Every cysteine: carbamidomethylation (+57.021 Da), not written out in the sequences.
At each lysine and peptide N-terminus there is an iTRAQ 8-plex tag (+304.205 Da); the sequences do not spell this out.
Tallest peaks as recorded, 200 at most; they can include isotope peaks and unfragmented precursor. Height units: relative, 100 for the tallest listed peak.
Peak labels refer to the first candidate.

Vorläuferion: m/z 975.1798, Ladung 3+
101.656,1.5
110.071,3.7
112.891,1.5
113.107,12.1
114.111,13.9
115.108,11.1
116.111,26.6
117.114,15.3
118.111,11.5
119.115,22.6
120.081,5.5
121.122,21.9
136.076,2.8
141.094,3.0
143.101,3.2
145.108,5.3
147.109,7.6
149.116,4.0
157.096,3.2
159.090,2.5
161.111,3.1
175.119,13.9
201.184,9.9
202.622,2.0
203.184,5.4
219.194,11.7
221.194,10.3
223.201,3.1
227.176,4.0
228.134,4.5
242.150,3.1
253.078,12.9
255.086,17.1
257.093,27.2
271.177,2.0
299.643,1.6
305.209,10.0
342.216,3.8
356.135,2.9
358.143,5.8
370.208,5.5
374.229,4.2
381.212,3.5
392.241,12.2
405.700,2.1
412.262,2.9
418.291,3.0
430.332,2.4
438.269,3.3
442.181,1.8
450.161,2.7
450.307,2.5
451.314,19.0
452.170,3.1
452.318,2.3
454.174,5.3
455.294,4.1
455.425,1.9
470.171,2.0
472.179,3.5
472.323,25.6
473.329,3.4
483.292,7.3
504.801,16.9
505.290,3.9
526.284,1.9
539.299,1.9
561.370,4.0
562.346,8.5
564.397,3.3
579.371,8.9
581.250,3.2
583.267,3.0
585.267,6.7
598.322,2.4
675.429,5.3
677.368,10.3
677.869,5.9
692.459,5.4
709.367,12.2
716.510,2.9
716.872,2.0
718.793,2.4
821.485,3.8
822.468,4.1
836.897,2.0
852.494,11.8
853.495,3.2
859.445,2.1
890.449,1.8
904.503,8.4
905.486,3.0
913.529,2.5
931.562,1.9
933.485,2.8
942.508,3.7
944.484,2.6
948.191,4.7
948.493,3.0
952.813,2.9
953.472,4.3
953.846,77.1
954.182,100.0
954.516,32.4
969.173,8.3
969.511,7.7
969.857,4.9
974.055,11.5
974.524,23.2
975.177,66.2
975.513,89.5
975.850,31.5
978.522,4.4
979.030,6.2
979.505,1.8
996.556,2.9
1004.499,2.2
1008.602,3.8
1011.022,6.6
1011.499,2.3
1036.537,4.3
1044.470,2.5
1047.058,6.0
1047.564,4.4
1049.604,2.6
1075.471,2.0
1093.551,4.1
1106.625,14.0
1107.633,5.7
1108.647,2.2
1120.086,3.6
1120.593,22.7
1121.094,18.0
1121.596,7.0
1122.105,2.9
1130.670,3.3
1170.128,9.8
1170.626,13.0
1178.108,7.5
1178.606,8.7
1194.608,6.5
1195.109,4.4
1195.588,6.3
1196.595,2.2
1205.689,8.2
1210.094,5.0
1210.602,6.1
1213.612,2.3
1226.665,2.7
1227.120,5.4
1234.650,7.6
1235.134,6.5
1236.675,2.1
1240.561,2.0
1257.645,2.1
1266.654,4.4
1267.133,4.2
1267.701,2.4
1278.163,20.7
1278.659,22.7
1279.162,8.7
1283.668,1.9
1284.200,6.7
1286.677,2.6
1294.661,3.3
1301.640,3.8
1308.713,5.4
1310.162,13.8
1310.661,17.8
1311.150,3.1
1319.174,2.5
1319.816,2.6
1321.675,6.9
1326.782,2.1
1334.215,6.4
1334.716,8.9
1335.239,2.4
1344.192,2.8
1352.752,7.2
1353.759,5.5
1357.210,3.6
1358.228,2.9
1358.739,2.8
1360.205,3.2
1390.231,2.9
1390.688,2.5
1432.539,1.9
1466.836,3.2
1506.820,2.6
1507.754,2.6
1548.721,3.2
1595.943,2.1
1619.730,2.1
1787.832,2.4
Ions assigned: 175.119 -> y1, 472.323 -> y4, 852.494 -> y8, 1008.602 -> y9, 504.801 -> y9++, 709.367 -> y12++, 1210.094 -> y21++, 1266.654 -> y22++, 392.241 -> b1, 562.346 -> b3, 675.429 -> b4, 904.503 -> b6, 1130.670 -> b8, 1506.820 -> b11, 1036.537 -> b15++, 271.177 -> y2-NH3, 455.294 -> y4-NH3, 677.368 -> y12-CH4SO++, 1178.108 -> y21-CH4SO++, 1234.650 -> y22-CH4SO++, 1257.645 -> y22-H2O++, 1310.162 -> b21-NH3++, 953.846 -> precursor-CH4SO+++, 969.173 -> precursor-H2O+++, 975.177 -> precursor+++, 113.107 -> tag reporter, 114.111 -> tag reporter, 115.108 -> tag reporter, 116.111 -> tag reporter, 117.114 -> tag reporter, 118.111 -> tag reporter, 119.115 -> tag reporter, 121.122 -> tag reporter, 473.329 -> y4 isotope, 677.869 -> y12-CH4SO++ isotope, 853.495 -> y8 isotope, 954.182 -> precursor-CH4SO+++ isotope, 954.516 -> precursor-CH4SO+++ 2nd isotope, 969.511 -> precursor-H2O+++ isotope, 975.513 -> precursor+++ isotope, 975.850 -> precursor+++ 2nd isotope, 1178.606 -> y21-CH4SO++ isotope, 1210.602 -> y21++ isotope, 1310.661 -> b21-NH3++ isotope
Best candidate: SLGINDLLNFDFM[Oxidation]DRPPADALIR
How sure: near certain
Lower-ranked matches: n/a
Modifications: oxidation on M13; Chemical formula: C123[13C]7H207N34[15N]O39S; Share of listed intensity explained: 51%; Protein's organism: Phaeodactylum tricornutum

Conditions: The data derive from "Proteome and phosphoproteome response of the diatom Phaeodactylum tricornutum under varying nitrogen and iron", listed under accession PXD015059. Sample: Phaeodactylum tricornutum. Experimental condition: material: cells. Proteolytic enzyme: trypsin. The data come from LTQ Orbitrap Velos.